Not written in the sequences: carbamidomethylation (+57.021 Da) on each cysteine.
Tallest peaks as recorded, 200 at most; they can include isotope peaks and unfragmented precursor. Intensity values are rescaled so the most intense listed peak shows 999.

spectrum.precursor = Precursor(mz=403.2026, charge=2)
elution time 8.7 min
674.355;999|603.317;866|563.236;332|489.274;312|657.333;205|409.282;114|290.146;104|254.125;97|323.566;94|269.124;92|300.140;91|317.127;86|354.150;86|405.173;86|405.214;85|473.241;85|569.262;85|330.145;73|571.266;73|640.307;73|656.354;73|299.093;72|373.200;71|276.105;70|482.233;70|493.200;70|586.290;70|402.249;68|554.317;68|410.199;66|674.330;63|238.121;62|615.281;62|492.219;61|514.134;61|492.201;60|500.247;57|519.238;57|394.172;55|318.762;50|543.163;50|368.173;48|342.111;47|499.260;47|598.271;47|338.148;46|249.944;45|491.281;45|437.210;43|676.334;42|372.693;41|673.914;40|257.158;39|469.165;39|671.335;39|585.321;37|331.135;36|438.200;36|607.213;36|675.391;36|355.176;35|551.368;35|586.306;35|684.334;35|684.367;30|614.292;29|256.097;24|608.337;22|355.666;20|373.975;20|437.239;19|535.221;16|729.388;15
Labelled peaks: 489.274 y4, 603.317 y5, 674.355 y6, 317.127 b3, 257.158 y2-NH3, 585.321 y5-H2O, 586.290 y5-NH3, 656.354 y6-H2O, 657.333 y6-NH3
First choice: MANSQVR
Confidence: probable, 85%
Runners-up: none in contention
Elemental formula: C31H56N12O11S | Calculated mass: 804.3912 Da | Precursor mass error: -0.7 ppm | Share of listed intensity explained: 41% | Bonds covered: 3 of 6 | Protein's organism: Caulobacter vibrioides

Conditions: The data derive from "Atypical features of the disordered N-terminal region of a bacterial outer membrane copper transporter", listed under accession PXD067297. The analysed material came from Caulobacter vibrioides NA1000. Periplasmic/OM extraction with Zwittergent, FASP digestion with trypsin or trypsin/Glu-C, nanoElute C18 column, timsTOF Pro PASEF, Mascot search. Experimental condition: strain: NA1000; medium: PYE. The protein sample was treated with trypsin for digestion. Note that the instrument was timsTOF Pro.